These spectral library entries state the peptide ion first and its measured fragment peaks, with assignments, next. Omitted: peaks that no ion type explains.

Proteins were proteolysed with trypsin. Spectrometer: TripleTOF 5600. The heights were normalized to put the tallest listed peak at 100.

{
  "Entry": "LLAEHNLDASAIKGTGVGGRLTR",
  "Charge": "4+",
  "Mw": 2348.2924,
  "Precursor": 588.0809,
  "msms": {"110.071": [37, "Imm-H"], "199.180": [34, "a_2"], "252.111": [15, "internal HN"], "267.109": [24, "internal EH"], "338.146": [33, "internal AEH"], "480.220": [15, "internal HNLD"], "481.951": [22, "y_15+++"], "542.817": [19, "y_11-NH3++"], "564.318": [18, "b_5"], "596.008": [18, "y_18+++"], "641.689": [38, "y_19+++"], "642.380": [24, "y_6-NH3"], "708.390": [36, "y_21+++"], "713.422": [15, "y_15-H2O++"], "722.426": [38, "y_15++"], "779.945": [41, "y_16++"], "798.474": [32, "y_8-NH3"], "893.493": [22, "y_18++"], "906.464": [36, "b_8"], "956.528": [28, "y_10-NH3"], "973.551": [100, "y_10"], "1084.623": [23, "y_11-NH3"], "1101.641": [65, "y_11"], "1117.564": [18, "b_11-H2O"], "1118.526": [8, "b_11-NH3"], "1118.616": [59, "y_22++"], "1214.736": [35, "y_12"], "1285.753": [40, "y_13"], "1372.795": [46, "y_14"], "1671.950": [47, "y_17"]}
}
Confidence in the match: almost certain, 99%

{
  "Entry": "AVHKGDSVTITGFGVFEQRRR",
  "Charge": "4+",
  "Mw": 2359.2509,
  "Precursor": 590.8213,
  "msms": {"120.080": [16, "Imm-F"], "175.116": [14, "y_1"], "308.173": [19, "b_3"], "436.273": [7, "b_4"], "515.786": [8, "y_8-NH3++"], "522.960": [12, "y_13+++"], "546.296": [9, "b_11-H2O++"], "555.298": [9, "b_11++"], "597.828": [27, "y_9++"], "667.868": [16, "y_11-H2O++"], "668.355": [16, "y_11-NH3++"], "733.404": [19, "y_12++"], "776.419": [9, "b_8-H2O"], "794.426": [21, "b_8"], "877.456": [19, "b_9-H2O"], "895.481": [14, "b_9"], "990.551": [5, "y_7"], "1047.582": [26, "y_8"], "1136.593": [15, "y_20-NH3++"], "1234.627": [17, "y_10-NH3"], "1251.676": [59, "y_10"], "1352.739": [100, "y_11"], "1448.794": [16, "y_12-NH3"], "1549.815": [9, "y_13-NH3"], "1566.833": [43, "y_13"]}
}
Confidence in the match: almost certain, 99%

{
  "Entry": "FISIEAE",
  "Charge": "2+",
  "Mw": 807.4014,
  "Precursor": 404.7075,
  "msms": {"120.078": [54, "Imm-F"], "130.049": [34, "y_1-H2O"], "148.059": [66, "y_1"], "201.085": [16, "y_2-H2O"], "219.101": [29, "y_2"], "233.165": [55, "a_2"], "330.182": [100, "b_3-H2O"], "348.134": [8, "y_3"], "348.198": [27, "b_3"], "443.223": [8, "y_4-H2O"], "590.324": [8, "b_5"], "661.364": [16, "b_6"]}
}
Confidence in the match: highly likely, 95%

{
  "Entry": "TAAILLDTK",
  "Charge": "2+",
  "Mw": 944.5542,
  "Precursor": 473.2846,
  "msms": {"129.101": [48, "y_1-H2O"], "173.092": [64, "b_2"], "244.129": [64, "b_3"], "342.202": [32, "internal LLD"], "363.194": [48, "y_3"], "589.357": [80, "y_5"], "773.482": [100, "y_7"]}
}
Confidence in the match: almost certain, 99%